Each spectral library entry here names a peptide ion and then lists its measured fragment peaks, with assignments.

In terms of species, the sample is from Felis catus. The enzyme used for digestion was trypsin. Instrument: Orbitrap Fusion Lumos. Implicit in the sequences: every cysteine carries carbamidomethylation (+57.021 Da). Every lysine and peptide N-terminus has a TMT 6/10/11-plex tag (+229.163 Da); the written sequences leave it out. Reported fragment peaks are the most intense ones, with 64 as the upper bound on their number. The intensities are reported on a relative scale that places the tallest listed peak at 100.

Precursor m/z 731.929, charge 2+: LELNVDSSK
[110.071, 5],
[136.075, 5],
[175.118, 12],
[188.159, 5],
[230.170, 100] [whole tag],
[315.259, 14] [a1],
[331.210, 9],
[340.699, 9],
[343.254, 26] [b1],
[372.280, 6],
[376.275, 35] [y1],
[394.265, 6],
[400.276, 6],
[408.264, 14],
[435.234, 12],
[444.302, 10] [a2],
[454.229, 5],
[463.305, 5] [y2],
[472.296, 41] [b2],
[478.312, 6],
[492.307, 9],
[505.317, 11],
[550.339, 46] [y3],
[557.384, 7] [a3],
[579.295, 9],
[585.380, 18] [b3],
[608.846, 6],
[628.339, 12],
[628.856, 51],
[665.366, 23] [y4],
[668.379, 9],
[685.398, 16],
[699.422, 20] [b4],
[699.897, 42],
[716.363, 5],
[722.921, 12] [precursor-H2O++],
[723.414, 14] [precursor-NH3++],
[764.433, 10] [y5],
[798.489, 12] [b5],
[815.519, 6],
[824.459, 18],
[861.454, 5] [y6-NH3],
[878.475, 24] [y6],
[913.516, 43] [b6],
[937.542, 19],
[983.044, 5],
[991.557, 20] [y7],
[1000.540, 5] [b7],
[1018.553, 9],
[1019.469, 8],
[1028.543, 13],
[1063.557, 6],
[1087.577, 6] [b8],
[1102.591, 8] [y8-H2O],
[1105.589, 6],
[1120.605, 12] [y8],
[1233.678, 11],
[1288.702, 7],
[1290.707, 6],
[1304.721, 15],
[1305.722, 25],
[1306.718, 25],
[1307.725, 39],
[1378.725, 15]
Conf.: 0.99

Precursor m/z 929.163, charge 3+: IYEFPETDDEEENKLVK
[110.071, 4],
[120.080, 5] [Imm-F],
[136.075, 6] [Imm-Y],
[173.149, 6],
[175.156, 7],
[178.239, 4],
[186.152, 4],
[188.159, 8],
[227.102, 4] [internal-PE],
[230.169, 100] [whole tag],
[293.113, 8] [internal-YE],
[315.259, 31] [a1],
[343.253, 49] [b1],
[376.275, 45] [y1],
[473.346, 5] [y4++],
[475.342, 25] [y2],
[478.322, 6] [a2],
[506.316, 24] [b2],
[530.366, 18] [y5++],
[558.204, 4] [internal-PETDD],
[588.426, 17] [y3],
[594.888, 11] [y6++],
[607.364, 18] [a3],
[635.359, 83] [b3],
[659.408, 13] [y7++],
[714.923, 6] [y8-H2O++],
[723.931, 29] [y8++],
[725.401, 8],
[754.431, 16] [a4],
[781.443, 25] [y9++],
[782.426, 50] [b4],
[838.954, 4] [y10++],
[889.481, 15] [y11++],
[903.601, 4],
[923.155, 14] [precursor-H2O+++],
[945.680, 7] [y4],
[968.521, 4],
[980.519, 6] [a6],
[994.021, 7] [y13-NH3++],
[1002.526, 64] [y13++],
[1008.522, 8] [b6],
[1059.733, 4] [y5],
[1076.062, 26] [y14++],
[1085.536, 4],
[1099.526, 15] [b14++],
[1131.583, 5] [y15-H2O++],
[1140.584, 5] [y15++],
[1142.067, 4],
[1156.068, 11] [b15++],
[1188.768, 5] [y6],
[1205.600, 8] [b16++],
[1213.615, 4],
[1222.114, 18] [y16++],
[1224.594, 10] [b8],
[1278.655, 9],
[1305.663, 8],
[1307.166, 9],
[1314.172, 19],
[1314.674, 40],
[1339.620, 12] [b9],
[1468.647, 4],
[1529.721, 3],
[1846.942, 4],
[1847.919, 5]
Conf.: 0.99

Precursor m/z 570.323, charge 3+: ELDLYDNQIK
[120.080, 3],
[132.076, 3],
[133.042, 4],
[136.075, 46] [Imm-Y],
[155.081, 5],
[226.081, 4],
[226.154, 4],
[230.076, 4] [internal-DN],
[230.169, 25] [whole tag],
[243.108, 4] [internal-NQ],
[248.180, 3],
[279.096, 6] [internal-YD],
[300.207, 5],
[301.243, 5],
[329.237, 12],
[343.253, 4],
[348.715, 5],
[357.158, 3],
[359.212, 7] [b1],
[375.272, 4],
[376.275, 100] [y1],
[386.259, 7],
[398.244, 3],
[409.236, 4],
[442.321, 22],
[443.747, 7],
[447.312, 4],
[456.337, 4],
[457.296, 16],
[459.348, 4],
[472.296, 5] [b2],
[473.327, 4],
[489.359, 47] [y2],
[513.358, 7],
[542.385, 15],
[556.362, 3],
[586.320, 4],
[587.322, 80] [b3],
[600.390, 9] [y3-NH3],
[610.802, 4],
[617.416, 7] [y3],
[643.398, 3],
[657.449, 5],
[672.411, 6] [a4],
[699.406, 5],
[700.406, 76] [b4],
[714.433, 6] [y4-NH3],
[724.455, 4],
[725.458, 4],
[726.460, 8],
[731.460, 4] [y4],
[812.432, 5],
[829.460, 7] [y5-NH3],
[835.473, 5] [a5],
[846.486, 4] [y5],
[857.488, 3],
[858.493, 6],
[863.469, 21] [b5],
[885.484, 6],
[886.486, 11],
[978.495, 24] [b6],
[1040.560, 7],
[1092.538, 6] [b7],
[1203.566, 3] [b8-NH3]
Conf.: 0.99

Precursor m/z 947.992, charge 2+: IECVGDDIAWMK
[101.923, 4],
[108.032, 4],
[108.037, 4],
[109.937, 5],
[110.030, 5],
[110.071, 9],
[120.080, 13],
[120.209, 4],
[135.217, 5],
[136.075, 7],
[144.883, 6],
[148.945, 6],
[156.122, 5],
[159.091, 13] [Imm-W],
[165.202, 6],
[175.118, 12],
[175.154, 6],
[178.240, 7],
[225.097, 9],
[230.169, 100] [whole tag],
[235.082, 7],
[248.180, 9],
[253.092, 32],
[284.348, 7],
[298.003, 8],
[315.258, 20] [a1],
[337.401, 7],
[343.253, 35] [b1],
[366.756, 8],
[376.274, 61] [y1],
[386.435, 7],
[463.307, 18],
[472.294, 36] [b2],
[507.314, 36] [y2],
[576.390, 16],
[604.330, 17] [a3],
[632.325, 28] [b3],
[640.290, 7],
[689.470, 11],
[693.392, 29] [y3],
[703.395, 9] [a4],
[720.078, 8],
[731.396, 17] [b4],
[755.663, 7],
[764.428, 35] [y4],
[788.412, 10] [b5],
[877.513, 27] [y5],
[884.457, 9],
[903.441, 40] [b6],
[939.469, 8] [precursor-NH3++],
[953.416, 9],
[992.537, 23] [y6],
[1018.465, 81] [b7],
[1131.546, 29] [b8],
[1164.588, 28] [y8],
[1202.583, 34] [b9],
[1360.665, 11] [a10],
[1388.664, 23] [b10],
[1443.177, 8],
[1550.806, 8],
[1552.722, 12] [y11],
[1737.847, 14],
[1739.855, 22]
Conf.: 0.99

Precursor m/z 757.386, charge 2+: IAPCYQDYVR
[100.426, 7],
[104.748, 8],
[109.171, 8],
[110.071, 18],
[116.204, 9],
[118.483, 8],
[119.705, 8],
[136.075, 32] [Imm-Y],
[143.572, 11],
[167.326, 9],
[175.118, 25] [y1],
[179.945, 10],
[215.206, 10],
[228.869, 10],
[230.169, 100] [whole tag],
[257.847, 12],
[268.869, 11],
[272.171, 36],
[293.508, 13],
[310.622, 11],
[315.258, 16] [a1],
[343.254, 37] [b1],
[359.211, 13],
[376.275, 27],
[414.289, 29] [b2],
[437.250, 32] [y3],
[472.297, 16],
[535.546, 13],
[573.349, 37],
[616.389, 13],
[626.370, 27],
[644.388, 70],
[725.356, 31],
[725.432, 70],
[924.557, 20],
[1077.516, 21] [b7],
[1100.478, 40] [y8],
[1171.518, 38] [y9],
[1240.592, 15] [b8],
[1356.643, 34]
Conf.: 0.98

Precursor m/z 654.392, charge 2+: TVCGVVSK
[110.071, 12],
[110.075, 3],
[114.280, 3],
[141.552, 3],
[149.960, 3],
[167.151, 5],
[173.149, 4],
[175.156, 5],
[176.159, 8],
[178.238, 18],
[188.053, 4],
[188.159, 9],
[210.218, 4],
[230.169, 95] [whole tag],
[248.179, 6],
[287.191, 5],
[303.222, 18] [a1],
[317.126, 5] [internal-VCG],
[331.217, 46] [b1],
[356.634, 6],
[376.275, 26] [y1],
[386.259, 5],
[393.233, 8],
[402.290, 11] [a2],
[412.276, 4] [b2-H2O],
[430.285, 46] [b2],
[463.307, 45] [y2],
[562.325, 6] [a3],
[562.374, 42] [y3],
[574.376, 11],
[590.315, 19] [b3],
[590.369, 5],
[621.343, 11],
[622.391, 23],
[622.884, 21],
[632.378, 13],
[645.383, 32] [precursor-H2O++],
[647.336, 23] [b4],
[682.895, 6],
[688.417, 12],
[714.981, 5],
[718.407, 16] [a5],
[718.466, 28] [y5],
[735.382, 8],
[746.405, 47] [b5],
[784.451, 6],
[817.476, 7] [a6],
[845.473, 42] [b6],
[878.493, 54] [y6],
[881.432, 8],
[890.247, 5],
[916.527, 6],
[932.502, 13] [b7],
[950.514, 14],
[977.561, 46] [y7],
[1078.609, 37],
[1089.647, 5],
[1132.627, 5],
[1133.605, 5],
[1135.634, 11],
[1143.341, 5],
[1149.645, 55],
[1150.645, 100],
[1153.651, 62]
Conf.: 0.99